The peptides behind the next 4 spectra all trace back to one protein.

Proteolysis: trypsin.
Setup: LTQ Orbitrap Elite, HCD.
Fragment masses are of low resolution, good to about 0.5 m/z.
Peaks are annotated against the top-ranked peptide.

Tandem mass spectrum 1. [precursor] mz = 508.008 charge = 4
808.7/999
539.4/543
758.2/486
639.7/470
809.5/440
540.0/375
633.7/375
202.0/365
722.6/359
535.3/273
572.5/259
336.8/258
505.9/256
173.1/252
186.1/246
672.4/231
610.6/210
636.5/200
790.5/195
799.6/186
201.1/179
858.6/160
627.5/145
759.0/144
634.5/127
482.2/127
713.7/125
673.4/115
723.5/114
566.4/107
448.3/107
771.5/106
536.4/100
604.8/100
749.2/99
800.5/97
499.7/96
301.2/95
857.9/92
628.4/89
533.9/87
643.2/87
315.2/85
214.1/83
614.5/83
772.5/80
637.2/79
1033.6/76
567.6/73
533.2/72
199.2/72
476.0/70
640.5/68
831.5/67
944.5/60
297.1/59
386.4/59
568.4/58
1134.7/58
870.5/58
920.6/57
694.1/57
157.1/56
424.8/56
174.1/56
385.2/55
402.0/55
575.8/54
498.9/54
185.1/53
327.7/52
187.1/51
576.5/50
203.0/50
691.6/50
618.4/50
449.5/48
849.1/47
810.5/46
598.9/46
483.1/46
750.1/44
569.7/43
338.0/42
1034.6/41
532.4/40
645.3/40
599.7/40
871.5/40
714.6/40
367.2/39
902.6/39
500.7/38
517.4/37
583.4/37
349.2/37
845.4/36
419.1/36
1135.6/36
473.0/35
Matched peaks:
y3	349.2
y4	448.3
y5	535.3
y6	672.4
y6^2	336.8
y7	771.5
y8	870.5
y9	1033.6
y10	1134.7
y11^2	636.5
y12^2	694.1
y13^2	722.6
y13^3	482.2
y14^2	758.2
y14^3	505.9
y15^2	808.7
y15^3	539.4
y16^2	857.9
y16^3	572.5
y17^3	610.6
y18^3	639.7
b2	201.1
b3	315.2
b7	643.2
y1-H2O	157.1
y11-H2O^2	627.5
y15-H2O^2	799.6
a2	173.1
y5 M+1	536.4
y6 M+1	673.4
y8 M+1	871.5
y9 M+1	1034.6
y10 M+1	1135.6
Candidate: ISNVTAGDHTYVVHSVSSR
Est. probability: 99%
Alternatives: nothing close

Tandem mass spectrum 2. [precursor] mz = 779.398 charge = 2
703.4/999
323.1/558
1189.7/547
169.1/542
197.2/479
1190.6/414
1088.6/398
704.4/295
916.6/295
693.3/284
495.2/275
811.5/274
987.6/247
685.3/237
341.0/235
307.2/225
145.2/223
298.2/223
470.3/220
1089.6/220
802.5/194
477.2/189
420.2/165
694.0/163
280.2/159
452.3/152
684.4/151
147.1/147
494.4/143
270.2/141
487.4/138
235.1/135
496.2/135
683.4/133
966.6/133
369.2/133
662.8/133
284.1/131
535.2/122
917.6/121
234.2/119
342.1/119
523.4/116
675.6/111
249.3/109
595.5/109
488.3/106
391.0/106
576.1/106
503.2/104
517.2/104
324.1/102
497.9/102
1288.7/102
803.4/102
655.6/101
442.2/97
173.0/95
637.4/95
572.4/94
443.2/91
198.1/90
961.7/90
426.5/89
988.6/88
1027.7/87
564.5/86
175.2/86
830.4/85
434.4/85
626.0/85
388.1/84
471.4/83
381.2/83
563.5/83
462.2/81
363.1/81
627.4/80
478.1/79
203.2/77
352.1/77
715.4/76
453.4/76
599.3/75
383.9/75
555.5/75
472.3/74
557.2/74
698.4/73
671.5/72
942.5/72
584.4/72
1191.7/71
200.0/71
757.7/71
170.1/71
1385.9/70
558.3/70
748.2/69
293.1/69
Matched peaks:
y1	147.1
y2	234.2
y3	420.2
y4	535.2
y6	703.4
y7	802.5
y8	916.6
y9	987.6
y9^2	494.4
y10	1088.6
y11	1189.7
y11^2	595.5
y12	1288.7
y13	1385.9
b3	270.2
b4	369.2
b5	470.3
b5-H2O	452.3
a2	145.2
b5 M+1	471.4
y6 M+1	704.4
y7 M+1	803.4
y8 M+1	917.6
y9 M+1	988.6
y10 M+1	1089.6
y11 M+1	1190.6
Candidate: TAPVTTANVPADWSK
Est. probability: 99%
Alternatives: nothing close

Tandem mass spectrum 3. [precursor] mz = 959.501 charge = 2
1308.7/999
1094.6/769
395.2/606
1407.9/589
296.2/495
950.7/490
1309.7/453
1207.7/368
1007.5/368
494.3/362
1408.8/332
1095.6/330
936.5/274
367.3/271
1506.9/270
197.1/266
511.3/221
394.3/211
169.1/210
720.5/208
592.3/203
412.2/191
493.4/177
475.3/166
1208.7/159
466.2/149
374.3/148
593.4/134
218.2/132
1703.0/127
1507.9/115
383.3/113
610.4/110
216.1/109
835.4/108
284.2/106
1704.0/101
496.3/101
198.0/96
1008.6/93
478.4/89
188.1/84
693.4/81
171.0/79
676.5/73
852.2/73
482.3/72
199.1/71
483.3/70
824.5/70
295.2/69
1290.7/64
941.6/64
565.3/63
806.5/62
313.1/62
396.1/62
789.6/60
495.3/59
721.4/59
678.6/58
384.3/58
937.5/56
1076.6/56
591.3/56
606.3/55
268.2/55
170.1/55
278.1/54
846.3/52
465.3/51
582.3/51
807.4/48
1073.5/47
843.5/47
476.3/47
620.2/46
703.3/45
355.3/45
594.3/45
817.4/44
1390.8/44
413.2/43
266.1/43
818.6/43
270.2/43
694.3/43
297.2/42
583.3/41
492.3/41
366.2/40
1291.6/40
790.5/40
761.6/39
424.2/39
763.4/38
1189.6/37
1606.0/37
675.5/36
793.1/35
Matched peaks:
y2	218.2
y4	374.3
y5	475.3
y6	606.3
y7	720.5
y8	835.4
y9	936.5
y10	1007.5
y11	1094.6
y12	1207.7
y13	1308.7
y14	1407.9
y15	1506.9
y16	1606.0
y17	1703.0
b2	216.1
b3	313.1
b4	412.2
b5	511.3
b6	610.4
b8	824.5
y8-H2O	817.4
y11-H2O	1076.6
y12-H2O	1189.6
y13-H2O	1290.7
y14-NH3	1390.8
b3-H2O	295.2
b3-NH3	296.2
b4-H2O	394.3
b4-NH3	395.2
b5-H2O	493.4
b5-NH3	494.3
b6-H2O	592.3
b7-H2O	693.4
b8-H2O	806.5
a2	188.1
a6	582.3
precursor-H2O^2	950.7
b4-NH3 M+1	396.1
b4 M+1	413.2
y5 M+1	476.3
b5-NH3 M+1	495.3
y7 M+1	721.4
y9 M+1	937.5
y10 M+1	1008.6
y11 M+1	1095.6
y12 M+1	1208.7
y13 M+1	1309.7
y14 M+1	1408.8
y15 M+1	1507.9
y17 M+1	1704.0
Candidate: QSPVVVTLSATDNMTGVAK
Est. probability: 99%
Alternatives: nothing close

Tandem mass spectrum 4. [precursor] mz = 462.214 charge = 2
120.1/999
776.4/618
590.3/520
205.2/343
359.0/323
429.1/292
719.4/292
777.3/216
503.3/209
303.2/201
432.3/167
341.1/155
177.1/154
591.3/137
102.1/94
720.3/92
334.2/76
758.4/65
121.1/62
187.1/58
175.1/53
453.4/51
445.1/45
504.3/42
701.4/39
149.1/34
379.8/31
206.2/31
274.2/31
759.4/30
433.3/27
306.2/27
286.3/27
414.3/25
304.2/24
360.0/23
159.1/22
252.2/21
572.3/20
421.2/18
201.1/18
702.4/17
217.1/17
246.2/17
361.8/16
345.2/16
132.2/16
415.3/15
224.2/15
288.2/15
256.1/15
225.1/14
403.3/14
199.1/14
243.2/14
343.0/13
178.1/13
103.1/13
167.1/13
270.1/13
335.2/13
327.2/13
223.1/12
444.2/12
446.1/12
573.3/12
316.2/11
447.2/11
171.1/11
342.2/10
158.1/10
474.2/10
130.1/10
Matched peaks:
y1	175.1
y3	303.2
y4	432.3
y5	503.3
y5^2	252.2
y6	590.3
y7	719.4
y8	776.4
b2	205.2
b3	334.2
y4-H2O	414.3
y6-H2O	572.3
y7-H2O	701.4
y8-H2O	758.4
b2-H2O	187.1
a2	177.1
a3	306.2
precursor-H2O^2	453.4
y4 M+1	433.3
y5 M+1	504.3
y6 M+1	591.3
y7 M+1	720.3
y8 M+1	777.3
Candidate: FGESAEGAR
Est. probability: 99%
Alternatives: nothing close

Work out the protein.
Fibronectin type III domain protein (Ccel_0648, B8I7A5, Ruminiclostridium cellulolyticum).